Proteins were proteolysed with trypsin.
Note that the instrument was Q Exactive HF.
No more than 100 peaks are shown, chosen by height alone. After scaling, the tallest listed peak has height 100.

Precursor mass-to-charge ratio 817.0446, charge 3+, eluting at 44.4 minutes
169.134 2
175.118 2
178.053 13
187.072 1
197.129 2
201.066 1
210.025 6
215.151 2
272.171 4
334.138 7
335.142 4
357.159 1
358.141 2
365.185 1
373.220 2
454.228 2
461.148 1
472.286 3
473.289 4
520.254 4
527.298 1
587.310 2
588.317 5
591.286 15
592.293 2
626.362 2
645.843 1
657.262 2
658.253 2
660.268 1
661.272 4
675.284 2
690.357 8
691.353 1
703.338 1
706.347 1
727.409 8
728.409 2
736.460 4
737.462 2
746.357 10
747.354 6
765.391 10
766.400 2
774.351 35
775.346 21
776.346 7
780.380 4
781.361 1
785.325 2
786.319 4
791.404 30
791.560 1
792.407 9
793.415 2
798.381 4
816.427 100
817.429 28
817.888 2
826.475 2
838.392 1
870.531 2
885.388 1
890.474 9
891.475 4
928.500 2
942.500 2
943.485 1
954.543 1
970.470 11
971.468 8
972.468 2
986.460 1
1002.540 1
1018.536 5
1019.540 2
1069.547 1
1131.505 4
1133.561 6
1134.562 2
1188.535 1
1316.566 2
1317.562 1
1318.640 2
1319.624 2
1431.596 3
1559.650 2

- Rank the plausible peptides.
  1. RQEC(+57.02)SIPVC(+57.02)GQ(+0.98)DQVTVAM(+15.99)TPR [confident, 98%]

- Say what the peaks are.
  - 169.134: int PV-CO
- 175.118: y1
- 187.072: int GQ(+0.98)
- 197.129: int PV
- 272.171: y2
- 357.159: int PVC(+57.02)
- 373.220: y3
- 520.254: y4
- 591.286: y5
- 592.293: y5 M+1
- 626.362: y6-CH4SO
- 661.272: b5
- 690.357: y6
- 727.409: y7-CH4SO
- 728.409: y7-CH4SO M+1
- 746.357: a6
- 747.354: a6 M+1
- 774.351: b6
- 781.361: y14-NH3++
- 791.404: y7
- 792.407: y7 M+1
- 793.415: y7 M+2
- 826.475: y8-CH4SO
- 838.392: y15++
- 890.474: y8
- 891.475: y8 M+1
- 970.470: b8
- 971.468: b8 M+1
- 972.468: b8 M+2
- 1018.536: y9
- 1019.540: y9 M+1
- 1133.561: y10
- 1134.562: y10 M+1
- 1316.566: b11
- 1317.562: b11 M+1
- 1319.624: y12
- 1431.596: b12
- 1559.650: b13

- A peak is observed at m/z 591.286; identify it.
  You are looking at y5 at m/z 591.286, which corresponds to the last 5 residues (AMTPR), charge 1+.